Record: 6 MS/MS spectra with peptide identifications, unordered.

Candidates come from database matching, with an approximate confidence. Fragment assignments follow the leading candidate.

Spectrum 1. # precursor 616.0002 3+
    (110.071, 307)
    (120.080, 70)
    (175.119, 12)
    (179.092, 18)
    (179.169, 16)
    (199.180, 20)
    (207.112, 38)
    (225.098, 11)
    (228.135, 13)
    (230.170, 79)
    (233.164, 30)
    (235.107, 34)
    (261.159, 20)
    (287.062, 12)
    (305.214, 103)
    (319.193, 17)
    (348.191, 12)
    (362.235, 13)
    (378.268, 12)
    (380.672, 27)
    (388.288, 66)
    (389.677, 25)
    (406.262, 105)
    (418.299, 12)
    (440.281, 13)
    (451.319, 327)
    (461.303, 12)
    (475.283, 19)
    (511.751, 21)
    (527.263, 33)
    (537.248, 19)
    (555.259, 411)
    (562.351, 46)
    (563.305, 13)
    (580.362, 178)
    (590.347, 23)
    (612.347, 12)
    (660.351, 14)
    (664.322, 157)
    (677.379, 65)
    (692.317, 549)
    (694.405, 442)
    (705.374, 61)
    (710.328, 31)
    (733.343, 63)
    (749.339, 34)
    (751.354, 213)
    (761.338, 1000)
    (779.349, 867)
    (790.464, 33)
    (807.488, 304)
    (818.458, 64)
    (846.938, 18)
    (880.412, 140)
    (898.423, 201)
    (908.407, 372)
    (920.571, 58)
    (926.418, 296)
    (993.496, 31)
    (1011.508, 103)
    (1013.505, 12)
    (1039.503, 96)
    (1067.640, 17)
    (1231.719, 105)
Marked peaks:
110.07 → H immonium
120.08 → F immonium
207.11 → int SF-CO
225.10 → int HS
228.14 → int IN
233.16 → int FI-CO
235.11 → int SF
261.16 → int FI
287.06 → int C[+45.9877]H
305.21 → whole tag
348.19 → int SFI
378.27 → a1+
406.26 → b1+
451.32 → y1+
527.26 → a2+
537.25 → b2-H2O+
555.26 → b2+
562.35 → y2-H2O+
580.36 → y2+
664.32 → a3+
677.38 → y3-NH3+
692.32 → b3+
694.41 → y3+
751.35 → a4+
761.34 → b4-H2O+
779.35 → b4+
790.46 → y4-NH3+
807.49 → y4+
898.42 → a5+
908.41 → b5-H2O+
920.57 → y5+
926.42 → b5+
1011.51 → a6+
1039.50 → b6+
1067.64 → y6+
Call: [+304.2071]-TC[+45.9877]HSFIINEK[+304.2071]
Conf.: 90%

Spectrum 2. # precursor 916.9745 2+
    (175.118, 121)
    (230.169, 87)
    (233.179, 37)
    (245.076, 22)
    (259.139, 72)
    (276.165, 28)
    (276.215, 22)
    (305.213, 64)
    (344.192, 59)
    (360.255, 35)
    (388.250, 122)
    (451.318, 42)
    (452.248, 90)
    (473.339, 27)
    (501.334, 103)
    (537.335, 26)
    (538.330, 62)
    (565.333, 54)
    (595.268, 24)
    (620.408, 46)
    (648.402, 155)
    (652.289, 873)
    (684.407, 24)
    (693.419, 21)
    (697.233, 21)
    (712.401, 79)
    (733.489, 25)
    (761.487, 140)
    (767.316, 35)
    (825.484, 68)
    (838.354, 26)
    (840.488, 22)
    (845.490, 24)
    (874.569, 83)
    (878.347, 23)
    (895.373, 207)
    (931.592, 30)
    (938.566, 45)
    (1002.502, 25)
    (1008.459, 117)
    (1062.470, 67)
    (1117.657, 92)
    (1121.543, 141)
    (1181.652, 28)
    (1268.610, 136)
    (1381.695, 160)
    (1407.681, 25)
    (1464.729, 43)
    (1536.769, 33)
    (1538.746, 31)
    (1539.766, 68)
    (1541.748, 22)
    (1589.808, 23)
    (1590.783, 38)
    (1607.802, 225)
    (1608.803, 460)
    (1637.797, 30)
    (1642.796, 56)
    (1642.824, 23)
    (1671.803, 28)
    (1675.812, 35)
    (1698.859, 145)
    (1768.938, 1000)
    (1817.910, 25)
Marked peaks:
175.12 → y1+
259.14 → y2-NH3+
276.17 → y2+
305.21 → whole tag
452.25 → b1+
501.33 → b2-CH4SO+
537.34 → a2+
565.33 → b2+
595.27 → y5+
648.40 → b3-CH4SO+
652.29 → y6+
684.41 → a3+
712.40 → b3+
761.49 → b4-CH4SO+
767.32 → y7+
825.48 → b4+
838.35 → y8+
874.57 → b5-CH4SO+
878.35 → y9-NH3+
895.37 → y9+
931.59 → b6-CH4SO+
938.57 → b5+
1008.46 → y10+
1117.66 → b8-CH4SO+
1121.54 → y11+
1181.65 → b8+
1268.61 → y12+
1381.70 → y13+
1539.77 → b12-H2O+
Call: [+304.2071]-M[+15.9949]LFLLGADGGC[+45.9877]ITR
Conf.: 90%

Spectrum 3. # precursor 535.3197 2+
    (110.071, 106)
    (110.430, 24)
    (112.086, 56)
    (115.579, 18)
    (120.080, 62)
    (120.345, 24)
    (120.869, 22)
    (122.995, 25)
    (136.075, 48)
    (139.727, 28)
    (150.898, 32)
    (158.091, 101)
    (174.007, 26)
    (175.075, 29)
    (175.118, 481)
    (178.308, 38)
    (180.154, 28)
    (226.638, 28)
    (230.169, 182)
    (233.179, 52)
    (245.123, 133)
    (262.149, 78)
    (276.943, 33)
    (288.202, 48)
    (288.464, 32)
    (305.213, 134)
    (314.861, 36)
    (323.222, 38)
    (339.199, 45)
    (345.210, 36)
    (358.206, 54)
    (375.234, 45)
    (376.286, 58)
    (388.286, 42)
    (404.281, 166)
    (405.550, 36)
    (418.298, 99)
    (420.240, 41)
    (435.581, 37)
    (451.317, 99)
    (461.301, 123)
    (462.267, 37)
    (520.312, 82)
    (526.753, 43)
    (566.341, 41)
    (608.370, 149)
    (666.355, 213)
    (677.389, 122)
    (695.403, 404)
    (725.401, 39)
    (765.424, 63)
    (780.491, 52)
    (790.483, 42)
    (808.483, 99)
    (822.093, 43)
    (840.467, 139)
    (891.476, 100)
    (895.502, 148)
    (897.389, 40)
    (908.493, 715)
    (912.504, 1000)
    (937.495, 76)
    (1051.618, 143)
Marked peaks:
112.09 → R-NH3 immonium
120.08 → F immonium
158.09 → y1-NH3+
175.12 → y1+
245.12 → y2-NH3+
262.15 → y2+
305.21 → whole tag
358.21 → y3-NH3+
375.23 → y3+
376.29 → a1+
404.28 → b1+
461.30 → b2+
462.27 → y4+
608.37 → b3+
666.36 → y6+
677.39 → b4-H2O+
695.40 → b4+
780.49 → a5+
790.48 → b5-H2O+
808.48 → b5+
Call: (+304.21)-VGFSLSR
Conf.: 99%

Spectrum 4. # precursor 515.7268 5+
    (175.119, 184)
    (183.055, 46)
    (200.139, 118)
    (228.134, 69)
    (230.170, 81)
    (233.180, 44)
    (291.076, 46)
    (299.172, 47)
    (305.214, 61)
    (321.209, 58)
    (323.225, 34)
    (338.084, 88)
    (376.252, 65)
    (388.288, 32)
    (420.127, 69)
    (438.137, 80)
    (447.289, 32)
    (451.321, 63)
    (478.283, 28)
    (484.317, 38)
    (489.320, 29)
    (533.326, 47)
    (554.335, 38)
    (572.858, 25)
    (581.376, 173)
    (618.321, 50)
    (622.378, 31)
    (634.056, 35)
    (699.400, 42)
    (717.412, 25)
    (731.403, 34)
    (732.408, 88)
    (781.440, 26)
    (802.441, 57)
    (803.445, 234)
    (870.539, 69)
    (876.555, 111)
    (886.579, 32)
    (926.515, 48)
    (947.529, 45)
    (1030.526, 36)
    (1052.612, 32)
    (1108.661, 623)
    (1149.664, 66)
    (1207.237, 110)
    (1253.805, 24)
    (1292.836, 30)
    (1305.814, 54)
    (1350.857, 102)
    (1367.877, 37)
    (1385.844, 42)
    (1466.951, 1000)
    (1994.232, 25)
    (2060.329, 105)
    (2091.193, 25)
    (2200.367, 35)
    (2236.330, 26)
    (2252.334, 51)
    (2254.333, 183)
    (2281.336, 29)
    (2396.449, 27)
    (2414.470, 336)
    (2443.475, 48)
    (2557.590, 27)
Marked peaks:
175.12 → y1+
305.21 → whole tag
376.25 → b1+
447.29 → b2+
581.38 → y5+
1108.66 → b6+
1253.81 → y8-NH3+
1350.86 → y9-NH3+
1367.88 → y9+
1466.95 → y10+
1994.23 → b11+
Call: (+304.21)-AAGK(+304.21)GDVPTK(+304.21)RPPVLR
Conf.: 90%

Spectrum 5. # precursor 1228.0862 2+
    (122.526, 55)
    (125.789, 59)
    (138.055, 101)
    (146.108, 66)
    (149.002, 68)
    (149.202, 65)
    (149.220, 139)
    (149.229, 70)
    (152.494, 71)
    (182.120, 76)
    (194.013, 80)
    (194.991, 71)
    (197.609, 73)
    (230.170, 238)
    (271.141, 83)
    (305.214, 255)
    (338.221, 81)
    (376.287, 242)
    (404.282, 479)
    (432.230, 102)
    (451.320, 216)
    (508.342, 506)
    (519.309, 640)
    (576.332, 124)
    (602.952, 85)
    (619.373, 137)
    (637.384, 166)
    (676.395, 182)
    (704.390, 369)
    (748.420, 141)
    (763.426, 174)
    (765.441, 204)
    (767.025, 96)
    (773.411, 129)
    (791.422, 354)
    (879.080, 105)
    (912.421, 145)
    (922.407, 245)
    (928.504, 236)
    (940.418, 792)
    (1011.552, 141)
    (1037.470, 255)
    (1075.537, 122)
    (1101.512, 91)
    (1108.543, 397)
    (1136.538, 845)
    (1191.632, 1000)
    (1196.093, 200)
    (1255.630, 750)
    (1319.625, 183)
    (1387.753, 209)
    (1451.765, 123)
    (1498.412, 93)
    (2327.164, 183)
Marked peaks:
305.21 → whole tag
376.29 → a1+
404.28 → b1+
451.32 → y1+
508.34 → y2+
519.31 → b2+
576.33 → b3+
619.37 → y3-H2O+
637.38 → y3+
676.40 → a4+
704.39 → b4+
748.42 → y4-NH3+
763.43 → a5+
765.44 → y4+
773.41 → b5-H2O+
791.42 → b5+
912.42 → a6+
922.41 → b6-H2O+
928.50 → y5+
940.42 → b6+
1037.47 → b7+
1075.54 → y6+
1108.54 → a8+
1136.54 → b8+
1196.09 → prec-CH4SO++
1255.63 → y8-CH4SO+
1319.63 → y8+
Call: [+304.2071]-VDGQSC[+45.9877]PVPM[+15.9949]M[+15.9949]YQEGK[+304.2071]
Conf.: 90%

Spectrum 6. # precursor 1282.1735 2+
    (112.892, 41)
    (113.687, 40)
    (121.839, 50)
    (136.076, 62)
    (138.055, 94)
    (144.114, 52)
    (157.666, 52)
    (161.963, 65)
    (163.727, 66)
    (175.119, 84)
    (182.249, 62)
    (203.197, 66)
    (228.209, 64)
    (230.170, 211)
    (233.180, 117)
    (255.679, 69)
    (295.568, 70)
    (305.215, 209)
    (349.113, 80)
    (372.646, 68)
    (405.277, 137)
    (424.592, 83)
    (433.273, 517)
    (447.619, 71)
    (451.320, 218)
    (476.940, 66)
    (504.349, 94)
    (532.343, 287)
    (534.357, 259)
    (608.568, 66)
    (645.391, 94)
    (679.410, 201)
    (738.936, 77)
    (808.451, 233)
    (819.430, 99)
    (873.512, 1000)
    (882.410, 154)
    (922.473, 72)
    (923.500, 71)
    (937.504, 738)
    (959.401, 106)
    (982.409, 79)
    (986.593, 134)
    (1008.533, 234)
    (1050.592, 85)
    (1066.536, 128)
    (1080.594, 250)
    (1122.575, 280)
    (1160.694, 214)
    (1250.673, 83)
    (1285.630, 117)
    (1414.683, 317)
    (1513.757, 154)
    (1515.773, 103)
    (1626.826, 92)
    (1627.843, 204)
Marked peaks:
136.08 → Y immonium
305.22 → whole tag
405.28 → a1+
433.27 → b1+
451.32 → y1+
504.35 → a2+
532.34 → b2+
534.36 → y2-CH4SO+
679.41 → b3+
808.45 → b4+
873.51 → y5-CH4SO+
937.50 → b5+
986.59 → y6-CH4SO+
1008.53 → b6+
1050.59 → y6+
1122.58 → b7+
1285.63 → b8+
1414.68 → b9+
1513.76 → b10+
1626.83 → b11+
Call: (+304.21)-QVFEEANYEVIPNQM(+15.99)K(+304.21)
Conf.: 99%

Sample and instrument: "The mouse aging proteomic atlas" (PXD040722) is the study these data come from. The sample material stems from Mus musculus. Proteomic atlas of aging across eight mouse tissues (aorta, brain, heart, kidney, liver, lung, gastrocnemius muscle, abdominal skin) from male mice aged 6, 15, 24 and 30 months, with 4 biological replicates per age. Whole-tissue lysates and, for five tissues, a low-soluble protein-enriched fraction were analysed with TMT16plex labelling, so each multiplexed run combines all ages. Digestion: trypsin. The measurements were made on Orbitrap Fusion Lumos.